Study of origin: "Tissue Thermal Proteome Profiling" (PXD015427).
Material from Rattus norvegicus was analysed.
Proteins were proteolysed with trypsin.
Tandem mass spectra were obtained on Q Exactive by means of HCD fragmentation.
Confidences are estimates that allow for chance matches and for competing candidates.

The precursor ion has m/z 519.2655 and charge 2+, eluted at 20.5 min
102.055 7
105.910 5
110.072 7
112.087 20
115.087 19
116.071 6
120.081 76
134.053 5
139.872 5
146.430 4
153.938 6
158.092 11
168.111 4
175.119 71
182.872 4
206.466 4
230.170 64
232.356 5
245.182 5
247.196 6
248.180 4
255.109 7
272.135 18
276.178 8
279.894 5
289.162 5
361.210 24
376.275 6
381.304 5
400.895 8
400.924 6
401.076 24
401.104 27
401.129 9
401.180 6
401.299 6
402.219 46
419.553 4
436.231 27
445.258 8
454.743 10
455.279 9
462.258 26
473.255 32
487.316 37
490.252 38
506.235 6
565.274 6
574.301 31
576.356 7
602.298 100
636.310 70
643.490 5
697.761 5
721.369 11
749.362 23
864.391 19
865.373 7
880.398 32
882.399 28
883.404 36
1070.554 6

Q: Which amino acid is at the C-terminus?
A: Arginine, R.

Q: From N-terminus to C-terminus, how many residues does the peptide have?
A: Residues: 7.

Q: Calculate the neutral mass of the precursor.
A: Mass (neutral) 1036.516 Da, computed as (m/z − 1.00728) × 2.

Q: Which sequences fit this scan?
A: [+229.1629]-GDAEFNR
Estimated probability: 98%
Other contenders: none close

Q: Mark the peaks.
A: immonium E = 102.055; immonium R-NH3 = 112.087; immonium F = 120.081; y1-NH3 = 158.092; y1 = 175.119; intact tag = 230.170; y2-NH3 = 272.135; y2 = 289.162; b2 = 402.219; y3 = 436.231; a3 = 445.258; b3 = 473.255; y4 = 565.274; a4 = 574.301; b4 = 602.298; y5 = 636.310; a5 = 721.369; b5 = 749.362

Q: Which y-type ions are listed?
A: y1, y2, y3, y4 and y5.